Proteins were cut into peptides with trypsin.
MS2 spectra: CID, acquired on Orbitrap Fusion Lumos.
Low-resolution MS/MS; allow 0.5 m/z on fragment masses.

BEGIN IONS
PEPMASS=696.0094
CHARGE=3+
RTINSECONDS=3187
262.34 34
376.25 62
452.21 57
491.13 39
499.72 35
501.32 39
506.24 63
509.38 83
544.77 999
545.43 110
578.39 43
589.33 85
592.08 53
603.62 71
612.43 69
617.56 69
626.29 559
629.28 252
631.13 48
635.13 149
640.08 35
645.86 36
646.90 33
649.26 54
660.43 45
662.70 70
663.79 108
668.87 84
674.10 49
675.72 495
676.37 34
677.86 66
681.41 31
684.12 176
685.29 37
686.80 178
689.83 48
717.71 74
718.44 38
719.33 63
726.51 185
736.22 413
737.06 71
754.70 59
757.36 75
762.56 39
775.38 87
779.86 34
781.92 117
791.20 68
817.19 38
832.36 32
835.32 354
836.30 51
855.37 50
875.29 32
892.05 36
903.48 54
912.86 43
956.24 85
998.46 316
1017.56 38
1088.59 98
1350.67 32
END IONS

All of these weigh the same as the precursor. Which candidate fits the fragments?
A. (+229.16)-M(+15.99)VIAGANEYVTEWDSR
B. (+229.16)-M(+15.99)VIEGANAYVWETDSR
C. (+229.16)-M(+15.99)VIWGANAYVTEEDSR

C.

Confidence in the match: high
Peak identities: 506.24: y4 | 635.13: y5 +E | 736.22: y6 +T | 835.32: y7 +V | 998.46: y8 +Y | 499.72: y8++ | 589.33: b3 +(+229.16)-M(+15.99)VI | 775.38: b4 +W | 832.36: b5 +G | 903.48: b6 +A | 1017.56: b7 +N | 509.38: b7++ | 1088.59: b8 +A | 544.77: b8++ | 626.29: b9++ +Y | 1350.67: b10 +V | 675.72: b10++ | 726.51: b11++ +T | 912.86: b14++ +EED | 956.24: b15++ +S | 757.36: b4-H2O | 781.92: b12-H2O++ | 737.06: y6 iso1 | 836.30: y7 iso1